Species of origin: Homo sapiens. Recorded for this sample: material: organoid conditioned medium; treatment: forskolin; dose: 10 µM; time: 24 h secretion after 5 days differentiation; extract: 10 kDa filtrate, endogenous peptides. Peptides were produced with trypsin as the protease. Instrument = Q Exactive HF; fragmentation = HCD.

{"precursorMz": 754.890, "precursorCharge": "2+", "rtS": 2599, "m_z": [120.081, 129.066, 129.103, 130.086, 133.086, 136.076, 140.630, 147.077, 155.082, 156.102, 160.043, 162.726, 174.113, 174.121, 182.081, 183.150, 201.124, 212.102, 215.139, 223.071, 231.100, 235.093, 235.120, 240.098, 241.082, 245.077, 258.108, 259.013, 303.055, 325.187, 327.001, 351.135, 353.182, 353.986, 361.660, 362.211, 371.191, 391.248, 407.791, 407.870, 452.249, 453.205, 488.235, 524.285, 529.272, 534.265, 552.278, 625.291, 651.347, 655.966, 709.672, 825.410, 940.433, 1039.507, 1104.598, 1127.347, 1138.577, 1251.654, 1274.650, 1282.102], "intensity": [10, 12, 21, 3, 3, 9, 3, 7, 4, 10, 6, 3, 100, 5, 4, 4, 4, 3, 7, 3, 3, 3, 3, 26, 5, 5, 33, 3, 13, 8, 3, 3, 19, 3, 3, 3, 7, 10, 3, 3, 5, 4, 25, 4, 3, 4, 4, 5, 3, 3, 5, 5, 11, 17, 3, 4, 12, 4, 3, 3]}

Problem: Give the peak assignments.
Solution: [(235.093, "y(2)"), (488.235, "y(5)"), (625.291, "y(6)"), (825.410, "y(8)"), (940.433, "y(9)"), (1039.507, "y(10)"), (1138.577, "y(11)"), (1251.654, "y(12)"), (258.108, "b(2)"), (371.191, "b(3)"), (240.098, "b(2)-H2O"), (241.082, "b(2)-NH3"), (353.182, "b(3)-H2O"), (452.249, "b(4)-H2O"), (453.205, "internal DLSH")]

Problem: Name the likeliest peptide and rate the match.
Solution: EQIVVDLSHPGVSE [90%]

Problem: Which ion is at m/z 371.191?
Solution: Ion b(3) is the peak at m/z 371.191: the first 3 residues (EQI), charge 1+.